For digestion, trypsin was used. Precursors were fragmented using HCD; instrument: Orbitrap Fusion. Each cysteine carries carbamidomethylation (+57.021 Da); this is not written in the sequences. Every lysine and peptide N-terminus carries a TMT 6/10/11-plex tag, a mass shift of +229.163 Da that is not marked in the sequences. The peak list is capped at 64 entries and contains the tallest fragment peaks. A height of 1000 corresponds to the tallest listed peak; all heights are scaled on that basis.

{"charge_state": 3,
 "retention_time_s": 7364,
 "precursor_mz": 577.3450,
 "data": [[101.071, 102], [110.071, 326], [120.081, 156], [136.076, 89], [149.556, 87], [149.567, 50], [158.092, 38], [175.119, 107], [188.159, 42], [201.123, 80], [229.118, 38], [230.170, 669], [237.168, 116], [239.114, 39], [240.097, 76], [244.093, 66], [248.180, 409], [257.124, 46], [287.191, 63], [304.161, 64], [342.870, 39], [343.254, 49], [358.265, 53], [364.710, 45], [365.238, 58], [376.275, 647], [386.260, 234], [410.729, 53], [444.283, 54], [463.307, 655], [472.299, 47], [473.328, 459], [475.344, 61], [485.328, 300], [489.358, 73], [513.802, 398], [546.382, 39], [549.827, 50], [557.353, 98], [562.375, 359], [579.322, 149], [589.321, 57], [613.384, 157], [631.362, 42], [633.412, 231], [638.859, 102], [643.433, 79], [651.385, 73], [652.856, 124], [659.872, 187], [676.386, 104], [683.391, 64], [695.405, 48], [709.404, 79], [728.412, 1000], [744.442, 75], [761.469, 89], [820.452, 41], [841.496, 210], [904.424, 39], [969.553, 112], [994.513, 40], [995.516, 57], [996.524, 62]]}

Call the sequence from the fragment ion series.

The 3+ precursor ion, m/z 577.3450, has neutral mass 1729.013 Da.

The y-ion series, read from the C-terminus, with a start of 19.018 (water plus a proton):
y1 376.275: +357.257 = K(+229.16)
y2 463.307: +87.032 = S
y3 562.375: +99.068 = V
y4 633.412: +71.037 = A
y5 761.469: +128.057 = Q
Intact peptide (MH+) less the final y ion: 968.55 = an unread stretch

Take a proton (1.007) as the start and read the b series from the N-terminus:
b1 287.191: +286.184 = G with the terminal +229.16
b2 386.260: +99.069 = V
b3 485.328: +99.068 = V
b4 613.384: +128.056 = Q
b5 728.412: +115.028 = D
b6 841.496: +113.084 = L/I
b7 969.553: +128.057 = Q

Assigned peptide GVVQDLQQAVSK, theoretical mass 1729.014 Da. The mass differences alone cannot distinguish L from I.

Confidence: 99%
Fragment ions: 101.071 is imm. Q, 201.123 is internal DL-CO, 229.118 is internal DL, 230.170 is cleaved tag, 244.093 is internal QD, 257.124 is internal QQ, 287.191 is b1, 358.265 is a2, 376.275 is y1, 386.260 is b2, 463.307 is y2, 485.328 is b3, 562.375 is y3, 613.384 is b4, 633.412 is y4, 728.412 is b5, 744.442 is y5-NH3, 761.469 is y5, 841.496 is b6, 969.553 is b7